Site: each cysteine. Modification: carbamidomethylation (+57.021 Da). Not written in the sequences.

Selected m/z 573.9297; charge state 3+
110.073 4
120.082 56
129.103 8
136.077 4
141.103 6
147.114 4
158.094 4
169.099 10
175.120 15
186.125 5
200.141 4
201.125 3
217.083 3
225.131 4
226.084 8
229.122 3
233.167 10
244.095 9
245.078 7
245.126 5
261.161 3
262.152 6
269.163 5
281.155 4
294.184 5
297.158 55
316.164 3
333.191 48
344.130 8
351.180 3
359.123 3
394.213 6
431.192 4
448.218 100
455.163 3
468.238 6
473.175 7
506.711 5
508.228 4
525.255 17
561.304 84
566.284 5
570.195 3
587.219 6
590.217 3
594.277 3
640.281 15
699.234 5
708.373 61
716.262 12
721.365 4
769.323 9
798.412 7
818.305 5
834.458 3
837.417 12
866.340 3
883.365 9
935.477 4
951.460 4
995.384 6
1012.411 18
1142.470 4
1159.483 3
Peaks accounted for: imm. F 120.08 | a2 141.10 | y1-NH3 158.09 | b2 169.10 | y1 175.12 | int(ID-CO) 201.13 | int(DE-CO) 217.08 | int(EN-H2O) 226.08 | int(ID) 229.12 | int(FI-CO) 233.17 | int(EN) 244.10 | int(DE) 245.08 | y2-NH3 245.13 | int(FI) 261.16 | y2 262.15 | a3 269.16 | y5^2+ 281.16 | b3 297.16 | y3-NH3 316.16 | y3 333.19 | int(PMD) 344.13 | int(DEN) 359.12 | b4 394.21 | y4-NH3 431.19 | y4 448.22 | int(PMDE) 473.18 | b5-NH3 508.23 | b5 525.26 | y5 561.30 | int(PMDEN) 587.22 | b6 640.28 | y6 708.37 | int(PMDENE) 716.26 | b7 769.32 | y7 837.42 | b8-NH3 866.34 | b8 883.37 | y8 951.46 | b9-NH3 995.38 | b9 1012.41 | b10 1159.48
Best hit: PAQPMDENEFIDASR
Confidence: 99%
Lower-ranked matches: -
Calculated monoisotopic mass: 1718.7570 Da | Intensity explained: 87% | Bonds covered: 13 of 14 | Protein match: Catenin alpha-1 (CTNNA1, P35221) | Species: Homo sapiens | Neutral mass: 1718.767 Da | Residues the ladder does not order: P1-A2

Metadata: Sample species: Homo sapiens. The experiment used HCD for fragmentation.